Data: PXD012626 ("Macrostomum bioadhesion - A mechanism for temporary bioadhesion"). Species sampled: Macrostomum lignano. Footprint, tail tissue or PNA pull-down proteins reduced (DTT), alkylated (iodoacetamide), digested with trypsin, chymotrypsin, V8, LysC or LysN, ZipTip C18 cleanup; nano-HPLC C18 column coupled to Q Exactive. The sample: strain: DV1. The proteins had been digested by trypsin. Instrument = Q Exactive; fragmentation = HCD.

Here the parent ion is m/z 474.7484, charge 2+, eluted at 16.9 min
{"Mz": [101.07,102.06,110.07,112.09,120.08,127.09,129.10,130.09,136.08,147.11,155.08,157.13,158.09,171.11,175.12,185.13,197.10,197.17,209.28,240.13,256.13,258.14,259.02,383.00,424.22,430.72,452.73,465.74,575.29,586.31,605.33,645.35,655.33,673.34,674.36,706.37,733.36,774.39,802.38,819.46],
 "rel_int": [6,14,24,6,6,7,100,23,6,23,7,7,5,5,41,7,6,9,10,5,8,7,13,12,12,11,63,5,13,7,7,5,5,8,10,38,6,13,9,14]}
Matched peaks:
* 147.11 = y(1)
* 586.31 = b(6)
* 673.34 = b(7)
* 802.38 = b(8)
* 129.10 = y(1)-H2O
* 130.09 = y(1)-NH3
* 258.14 = y(2)-H2O
* 197.10 = b(2)-NH3
* 655.33 = b(7)-H2O
* 645.35 = a(7)
* 774.39 = a(8)
* 465.74 = parent-H2O^2
* 102.06 = immonium E
* 112.09 = immonium R-NH3
* 120.08 = immonium F
Proposed sequence: GRFPAGSEK - 90%
Chemical formula: C41H65N13O13
Mass error: -0.2 ppm
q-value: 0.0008
Neutral mass: 947.482 Da
Stretches of unproven order: G1-G6